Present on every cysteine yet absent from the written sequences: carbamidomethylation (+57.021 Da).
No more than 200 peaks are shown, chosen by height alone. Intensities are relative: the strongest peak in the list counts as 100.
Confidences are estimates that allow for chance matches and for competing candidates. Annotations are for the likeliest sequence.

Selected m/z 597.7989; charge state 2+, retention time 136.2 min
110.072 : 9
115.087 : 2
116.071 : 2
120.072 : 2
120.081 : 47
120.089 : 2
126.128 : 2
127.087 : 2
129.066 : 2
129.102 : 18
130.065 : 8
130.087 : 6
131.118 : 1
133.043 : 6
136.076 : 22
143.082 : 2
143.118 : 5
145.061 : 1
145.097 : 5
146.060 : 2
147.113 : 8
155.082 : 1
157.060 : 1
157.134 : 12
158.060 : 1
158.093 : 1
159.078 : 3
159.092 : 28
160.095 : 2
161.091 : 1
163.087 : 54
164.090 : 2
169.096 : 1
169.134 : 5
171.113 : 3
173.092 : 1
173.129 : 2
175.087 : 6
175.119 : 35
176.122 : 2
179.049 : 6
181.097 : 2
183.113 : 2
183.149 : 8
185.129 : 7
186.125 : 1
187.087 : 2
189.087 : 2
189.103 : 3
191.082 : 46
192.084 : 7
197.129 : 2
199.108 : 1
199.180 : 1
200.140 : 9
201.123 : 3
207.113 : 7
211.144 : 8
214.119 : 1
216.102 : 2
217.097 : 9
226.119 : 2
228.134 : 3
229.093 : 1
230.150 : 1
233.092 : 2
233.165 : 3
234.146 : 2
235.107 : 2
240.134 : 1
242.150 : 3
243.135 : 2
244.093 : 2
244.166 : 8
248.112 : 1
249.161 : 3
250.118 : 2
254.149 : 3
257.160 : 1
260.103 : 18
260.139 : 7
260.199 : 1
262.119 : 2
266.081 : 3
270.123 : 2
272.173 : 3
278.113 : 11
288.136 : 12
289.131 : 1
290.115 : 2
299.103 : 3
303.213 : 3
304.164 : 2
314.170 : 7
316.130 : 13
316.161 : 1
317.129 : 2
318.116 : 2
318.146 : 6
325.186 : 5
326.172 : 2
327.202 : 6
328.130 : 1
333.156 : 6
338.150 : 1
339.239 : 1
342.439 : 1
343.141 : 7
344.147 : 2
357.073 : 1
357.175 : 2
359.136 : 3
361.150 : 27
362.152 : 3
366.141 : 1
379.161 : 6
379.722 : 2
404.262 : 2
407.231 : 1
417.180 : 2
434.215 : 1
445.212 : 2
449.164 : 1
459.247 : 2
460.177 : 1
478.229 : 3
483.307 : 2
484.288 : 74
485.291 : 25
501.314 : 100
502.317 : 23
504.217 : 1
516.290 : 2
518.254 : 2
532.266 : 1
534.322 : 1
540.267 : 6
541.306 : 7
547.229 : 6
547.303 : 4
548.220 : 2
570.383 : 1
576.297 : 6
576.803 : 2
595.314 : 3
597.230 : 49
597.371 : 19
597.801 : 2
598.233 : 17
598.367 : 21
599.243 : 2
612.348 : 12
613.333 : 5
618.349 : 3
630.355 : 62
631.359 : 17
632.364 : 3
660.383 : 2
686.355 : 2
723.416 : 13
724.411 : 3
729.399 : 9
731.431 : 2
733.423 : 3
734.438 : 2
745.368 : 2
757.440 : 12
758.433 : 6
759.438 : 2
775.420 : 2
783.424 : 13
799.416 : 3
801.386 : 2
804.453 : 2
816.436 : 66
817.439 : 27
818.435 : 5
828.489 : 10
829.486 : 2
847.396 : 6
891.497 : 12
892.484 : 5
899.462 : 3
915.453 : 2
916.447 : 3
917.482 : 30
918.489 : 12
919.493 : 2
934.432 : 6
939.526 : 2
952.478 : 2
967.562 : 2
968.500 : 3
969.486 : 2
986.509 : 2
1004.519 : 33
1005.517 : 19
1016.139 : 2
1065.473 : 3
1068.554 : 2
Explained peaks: y4 501.314, y4-NH3 484.288, y6 816.436, y5 630.355, a1 163.087, imm(F) 120.081, b1 191.082, y1 175.119, y8 1004.519, y7 917.482, imm(W) 159.092, y6+i 817.439, b3-H2O 361.150, y4-NH3+i 485.291, y4+i 502.317, y8+i 1005.517, b2-H2O 260.103, y5+i 631.359, int. WE 316.130, y7+i 918.489, y5-H2O 612.348, int. TW 288.136, b2 278.113, int. TW-CO 260.139, b1+i 192.084, int. PTK 327.202, b4-H2O 547.229, b3 379.161, y5-NH3 613.333, y6+2i 818.435, y2 303.213, b3-H2O+i 362.152, int. PT-CO 171.113, y5+2i 632.364, y6-NH3 799.416, precursor^2 597.801, y7^2 459.247, int. TWE 417.180, y7+2i 919.493, int. ST 189.087, y8-H2O 986.509, a1+i 164.090, y4-H2O 483.307, a2 250.118, imm(W)+i 160.095, y1+i 176.122, y3 404.262, int. TW-H2O 270.123, int. PT-H2O 181.097, int. TK 230.150, y1-NH3 158.093, int. ST-CO 161.091, int. PT 199.108
Match: [Carbamyl]-FSTWEPTKR (99%)
Modified residues: carbamylation on the N-terminus
Precursor error: +0.3 ppm
Explained intensity: 59%
Protein: Ubiquitin carboxyl-terminal hydrolase 22 (USP22, Q9UPT9)
Measured neutral mass: 1193.583 Da

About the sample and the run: Sample origin: Homo sapiens. The sample: strain: HEK293T; material: cells; method: Q Exactive, data-dependent MS/MS. The protease here was trypsin. Fragmented by HCD.